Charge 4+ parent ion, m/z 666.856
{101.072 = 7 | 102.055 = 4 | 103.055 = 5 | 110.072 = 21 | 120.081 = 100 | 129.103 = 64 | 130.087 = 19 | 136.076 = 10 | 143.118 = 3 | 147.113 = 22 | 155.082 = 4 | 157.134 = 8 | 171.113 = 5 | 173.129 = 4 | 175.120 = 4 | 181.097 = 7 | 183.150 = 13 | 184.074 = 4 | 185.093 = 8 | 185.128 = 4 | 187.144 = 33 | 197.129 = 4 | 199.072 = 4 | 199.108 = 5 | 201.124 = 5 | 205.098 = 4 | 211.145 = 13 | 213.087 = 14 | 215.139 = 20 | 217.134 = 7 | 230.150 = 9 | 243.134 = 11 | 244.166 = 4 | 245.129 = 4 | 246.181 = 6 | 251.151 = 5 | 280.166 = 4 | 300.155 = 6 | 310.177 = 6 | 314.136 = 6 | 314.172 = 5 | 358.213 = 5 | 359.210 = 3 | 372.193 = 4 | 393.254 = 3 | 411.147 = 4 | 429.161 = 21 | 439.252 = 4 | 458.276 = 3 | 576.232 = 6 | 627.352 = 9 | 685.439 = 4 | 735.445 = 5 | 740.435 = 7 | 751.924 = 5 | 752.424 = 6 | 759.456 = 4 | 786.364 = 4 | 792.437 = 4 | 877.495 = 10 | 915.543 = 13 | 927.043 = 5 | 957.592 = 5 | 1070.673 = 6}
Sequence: FPDTDPLFTKPTVSQIHLSFFVK [high]
PTMs: none; Formula: C128H190N28O34; Calculated mass: 2663.3999 Da; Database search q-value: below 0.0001; Order not shown by the fragments: F1-P2, D3-D5, P6-L7, F8-K10, P11-I16, S19-F20
Assigned peaks:
147.113 y1
246.181 y2
393.254 y3
197.129 y3^2
627.352 y5
740.435 y6
877.495 y7
439.252 y7^2
751.924 y13^2
245.129 b2
576.232 b5
786.364 b7
129.103 y1-18
130.087 y1-17
217.134 a2
314.136 internal PDT
358.213 internal PLF
429.161 internal PDTD
101.072 imm(Q)
110.072 imm(H)
120.081 imm(F)
752.424 y13^2 isotope

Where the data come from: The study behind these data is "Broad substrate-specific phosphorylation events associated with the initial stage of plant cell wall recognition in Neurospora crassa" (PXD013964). Sample: Neurospora crassa. Sample conditions: strain: FGSC 2489; genotype: wild type; medium: Vogel's salts, pre-grown on 2% sucrose; treatment: D-galacturonic acid + L-rhamnose; dose: 1 mM each; time: 2 minute. The enzyme used for digestion was trypsin. Analysis was carried out on Q Exactive.